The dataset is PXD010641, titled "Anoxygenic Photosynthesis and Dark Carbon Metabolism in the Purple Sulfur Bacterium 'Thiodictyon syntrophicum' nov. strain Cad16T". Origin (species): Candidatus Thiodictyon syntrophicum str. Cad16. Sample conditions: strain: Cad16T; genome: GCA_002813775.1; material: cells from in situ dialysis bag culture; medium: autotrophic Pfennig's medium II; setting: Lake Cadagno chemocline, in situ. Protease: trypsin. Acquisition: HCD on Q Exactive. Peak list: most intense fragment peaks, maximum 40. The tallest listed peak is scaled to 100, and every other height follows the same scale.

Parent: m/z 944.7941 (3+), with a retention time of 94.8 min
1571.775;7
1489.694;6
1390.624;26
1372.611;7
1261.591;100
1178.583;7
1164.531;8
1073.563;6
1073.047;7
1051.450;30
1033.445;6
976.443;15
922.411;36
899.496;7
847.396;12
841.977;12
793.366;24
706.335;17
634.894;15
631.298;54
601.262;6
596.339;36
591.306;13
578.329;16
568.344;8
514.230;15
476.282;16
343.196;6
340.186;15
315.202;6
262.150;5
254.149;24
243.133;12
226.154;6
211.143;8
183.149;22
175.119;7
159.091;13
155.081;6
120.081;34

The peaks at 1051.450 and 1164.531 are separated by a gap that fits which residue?
The spacing of 113.081 matches leucine or isoleucine (L/I), whose residue mass is 113.084.

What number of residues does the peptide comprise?
The peptide has 26 residues.

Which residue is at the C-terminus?
Arginine (R).

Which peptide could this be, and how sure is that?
{"LTGAPGVPTWESFVEPLEESDDTLSR": "99%"}

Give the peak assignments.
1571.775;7 [b15]
1489.694;6 [y13]
1390.624;26 [y12]
1372.611;7 [y12-H2O]
1261.591;100 [y11]
1178.583;7 [b12-H2O]
1164.531;8 [y10]
1073.563;6 [n/a]
1073.047;7 [n/a]
1051.450;30 [y9]
1033.445;6 [y9-H2O]
976.443;15 [n/a]
922.411;36 [y8]
899.496;7 [n/a]
847.396;12 [n/a]
841.977;12 [n/a]
793.366;24 [y7]
706.335;17 [y6]
634.894;15 [n/a]
631.298;54 [y11²⁺]
601.262;6 [int(PTWES)]
596.339;36 [b7]
591.306;13 [y5]
578.329;16 [b7-H2O]
568.344;8 [a7]
514.230;15 [int(PTWE)]
476.282;16 [y4]
343.196;6 [b4]
340.186;15 [int(EPL)]
315.202;6 [a4]
262.150;5 [y2]
254.149;24 [b3-H2O]
243.133;12 [int(LE)]
226.154;6 [n/a]
211.143;8 [int(PL)]
183.149;22 [int(PL-CO)]
175.119;7 [y1]
159.091;13 [Imm-W]
155.081;6 [int(PG)]
120.081;34 [Imm-F]